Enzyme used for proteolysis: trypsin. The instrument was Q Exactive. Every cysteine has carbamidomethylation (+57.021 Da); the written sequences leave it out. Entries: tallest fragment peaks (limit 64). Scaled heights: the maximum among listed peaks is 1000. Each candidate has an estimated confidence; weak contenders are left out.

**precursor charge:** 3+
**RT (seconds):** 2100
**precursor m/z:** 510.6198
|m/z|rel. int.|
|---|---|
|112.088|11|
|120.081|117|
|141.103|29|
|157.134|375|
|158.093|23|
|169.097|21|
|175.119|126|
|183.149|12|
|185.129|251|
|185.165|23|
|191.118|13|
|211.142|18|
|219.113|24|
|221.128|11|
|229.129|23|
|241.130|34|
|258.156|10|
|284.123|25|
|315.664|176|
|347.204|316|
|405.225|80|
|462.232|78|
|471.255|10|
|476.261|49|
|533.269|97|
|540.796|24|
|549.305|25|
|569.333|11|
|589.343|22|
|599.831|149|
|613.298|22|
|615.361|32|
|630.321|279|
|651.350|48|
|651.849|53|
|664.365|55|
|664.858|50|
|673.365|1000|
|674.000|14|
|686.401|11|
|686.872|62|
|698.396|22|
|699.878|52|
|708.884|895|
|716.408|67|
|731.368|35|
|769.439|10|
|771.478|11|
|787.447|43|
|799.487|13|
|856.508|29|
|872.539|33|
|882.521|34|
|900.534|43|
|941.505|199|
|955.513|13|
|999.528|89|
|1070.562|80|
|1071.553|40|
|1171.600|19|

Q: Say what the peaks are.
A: {"175.119": "y1", "347.204": "y3", "462.232": "y4", "533.269": "y5", "630.321": "y6", "315.664": "y6 2+", "731.368": "y7", "941.505": "y9", "471.255": "y9 2+", "549.305": "y10 2+", "599.831": "y11 2+", "673.365": "y12 2+", "708.884": "y13 2+", "185.129": "b2", "589.343": "b5", "686.401": "b6", "799.487": "b7", "900.534": "b8", "158.093": "y1-NH3", "229.129": "y2-NH3", "613.298": "y6-NH3", "540.796": "y10-NH3 2+", "664.365": "y12-H2O 2+", "664.858": "y12-NH3 2+", "699.878": "y13-H2O 2+", "882.521": "b8-H2O", "157.134": "a2", "872.539": "a8", "141.103": "internal-PA-CO", "169.097": "internal-PA", "191.118": "internal-AF-CO", "219.113": "internal-AF", "258.156": "internal-TR", "284.123": "internal-PAD", "405.225": "internal-FTR", "476.261": "internal-AFTR", "112.088": "imm R-NH3", "120.081": "imm F"}

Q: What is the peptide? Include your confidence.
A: IAFTRPLTPADTAR
Match probability: 99%
Other possibilities: none found

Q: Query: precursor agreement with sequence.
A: The theoretical m/z is 510.6193, which gives an error of +0.9 ppm.

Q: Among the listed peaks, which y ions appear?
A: y1, y3, y4, y5, y6, y7, y9, y10, y11, y12 and y13.

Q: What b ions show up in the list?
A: b2, b5, b6, b7 and b8.